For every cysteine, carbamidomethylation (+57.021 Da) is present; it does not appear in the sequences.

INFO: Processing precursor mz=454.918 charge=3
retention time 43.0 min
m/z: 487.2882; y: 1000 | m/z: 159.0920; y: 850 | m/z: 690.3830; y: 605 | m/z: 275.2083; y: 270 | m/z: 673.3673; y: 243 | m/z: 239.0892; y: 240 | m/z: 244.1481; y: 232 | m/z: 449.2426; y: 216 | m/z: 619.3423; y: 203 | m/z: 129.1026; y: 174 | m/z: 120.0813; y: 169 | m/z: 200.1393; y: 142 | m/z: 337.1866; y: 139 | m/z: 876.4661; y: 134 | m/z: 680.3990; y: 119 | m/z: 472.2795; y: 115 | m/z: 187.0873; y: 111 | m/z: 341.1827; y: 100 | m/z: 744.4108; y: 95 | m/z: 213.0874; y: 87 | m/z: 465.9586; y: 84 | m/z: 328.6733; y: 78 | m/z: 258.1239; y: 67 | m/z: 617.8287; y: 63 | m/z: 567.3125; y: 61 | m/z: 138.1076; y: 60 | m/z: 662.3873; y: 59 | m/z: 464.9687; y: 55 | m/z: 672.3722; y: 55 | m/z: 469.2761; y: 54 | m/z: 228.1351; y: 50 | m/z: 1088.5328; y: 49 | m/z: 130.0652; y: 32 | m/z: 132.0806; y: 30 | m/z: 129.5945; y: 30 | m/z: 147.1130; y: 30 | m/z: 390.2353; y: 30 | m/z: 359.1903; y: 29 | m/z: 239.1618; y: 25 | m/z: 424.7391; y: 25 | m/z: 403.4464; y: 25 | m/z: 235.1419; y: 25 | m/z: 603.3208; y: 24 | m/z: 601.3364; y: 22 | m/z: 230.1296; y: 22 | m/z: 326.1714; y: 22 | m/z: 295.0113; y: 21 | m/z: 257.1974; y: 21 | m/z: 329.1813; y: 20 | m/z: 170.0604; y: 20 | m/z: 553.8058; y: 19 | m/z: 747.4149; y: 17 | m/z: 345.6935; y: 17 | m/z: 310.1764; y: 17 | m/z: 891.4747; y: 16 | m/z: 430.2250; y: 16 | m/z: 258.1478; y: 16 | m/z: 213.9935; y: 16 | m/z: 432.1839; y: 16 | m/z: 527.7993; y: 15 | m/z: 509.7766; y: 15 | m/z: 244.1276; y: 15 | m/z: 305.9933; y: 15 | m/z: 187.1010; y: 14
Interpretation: KETLFAWPDKK
Match probability: 99%
Modified residues: none | Molecular formula: C65H99N15O17 | Monoisotopic mass: 1361.7343 Da | Matched intensity: 81% | Backbone bonds with an ion: 10 of 10 | Species: Homo sapiens | Residues whose order the peaks leave open: none
Annotated peaks: 487.2882 y4 | 159.0920 W immonium | 690.3830 b6 | 275.2083 y2 | 673.3673 y5 | 244.1481 y4^2+ | 449.2426 prec-NH3^3+ | 619.3423 b5 | 129.1026 y1-H2O | 120.0813 F immonium | 337.1866 y5^2+ | 876.4661 b7 | 472.2795 b4 | 341.1827 b3-H2O | 744.4108 y6 | 213.0874 int. PD | 328.6733 y5-NH3^2+ | 258.1239 int. AW | 617.8287 y10^2+ | 138.1076 y2^2+ | 662.3873 a6 | 672.3722 b6-H2O | 469.2761 y4-H2O | 1088.5328 b9 | 129.5945 y2-NH3^2+ | 147.1130 y1 | 390.2353 y3 | 359.1903 b3 | 235.1419 y4-H2O^2+ | 601.3364 b5-H2O | 230.1296 int. AW-CO | 257.1974 y2-H2O | 345.6935 b6^2+ | 310.1764 b5^2+ | 891.4747 y7 | 430.2250 b7-NH3^2+ | 258.1478 b2 | 244.1276 int. DK

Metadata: The analysed material came from Homo sapiens. Frag. method: HCD.